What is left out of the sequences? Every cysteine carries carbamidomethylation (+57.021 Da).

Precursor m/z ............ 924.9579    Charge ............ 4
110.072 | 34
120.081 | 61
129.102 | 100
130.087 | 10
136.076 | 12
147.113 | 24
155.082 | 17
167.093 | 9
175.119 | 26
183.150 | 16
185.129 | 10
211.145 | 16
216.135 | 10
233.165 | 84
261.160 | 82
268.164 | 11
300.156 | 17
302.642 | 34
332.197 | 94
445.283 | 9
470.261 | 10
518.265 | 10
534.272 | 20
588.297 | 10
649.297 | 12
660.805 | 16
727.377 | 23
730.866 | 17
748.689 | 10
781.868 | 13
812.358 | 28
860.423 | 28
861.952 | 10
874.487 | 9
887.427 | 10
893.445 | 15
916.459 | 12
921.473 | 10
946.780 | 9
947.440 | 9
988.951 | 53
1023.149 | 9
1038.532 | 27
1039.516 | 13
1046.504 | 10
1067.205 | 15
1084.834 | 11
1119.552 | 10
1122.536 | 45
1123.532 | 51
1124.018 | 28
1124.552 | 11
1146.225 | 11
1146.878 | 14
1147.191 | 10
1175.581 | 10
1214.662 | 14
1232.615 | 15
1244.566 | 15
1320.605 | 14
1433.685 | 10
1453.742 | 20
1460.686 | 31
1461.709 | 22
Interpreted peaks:
110.072,H immonium
120.081,F immonium
136.076,Y immonium
155.082,int. PG
175.119,y1
183.150,int. LP-CO
185.129,int. LA
211.145,int. LP
233.165,a2
261.160,b2
268.164,int. PGL
300.156,int. AID
332.197,b3
445.283,b4
534.272,y4
588.297,y9(2+)
649.297,y5
727.377,b14(2+)
730.866,y12(2+)
748.689,y20(3+)
812.358,y6
946.780,y26(3+)
988.951,y17(2+)
1038.532,y8
1046.504,y29(3+)
1084.834,y30(3+)
1122.536,y20(2+)
1146.225,y32(3+)
1175.581,y9
1232.615,y10
1453.742,b14
1460.686,y12
First choice: FLAIDAVEKANSGHPGLPMGCAPMGHILYDEVMR
Confidence: probable
PTMs: only the fixed ones
Chemical formula: C162H254N44O47S4
Error: +8.2 ppm
Intensity explained: 60%
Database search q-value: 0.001
Protein: transketolase (LOC100837200, I1H1V5)
Protein positions: 91-124
Taxon: Brachypodium distachyon
Precursor neutral mass: 3695.802 Da

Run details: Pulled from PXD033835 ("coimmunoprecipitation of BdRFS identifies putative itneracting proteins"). The biological material was derived from Brachypodium distachyon. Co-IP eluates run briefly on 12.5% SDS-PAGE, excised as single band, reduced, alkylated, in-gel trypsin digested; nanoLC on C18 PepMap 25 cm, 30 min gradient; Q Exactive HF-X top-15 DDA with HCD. Sample details: material: leaf; health: healthy; extract: co-immunoprecipitation eluate, in-gel trypsin digest. The digest was prepared with trypsin. Peptide fragmentation: HCD.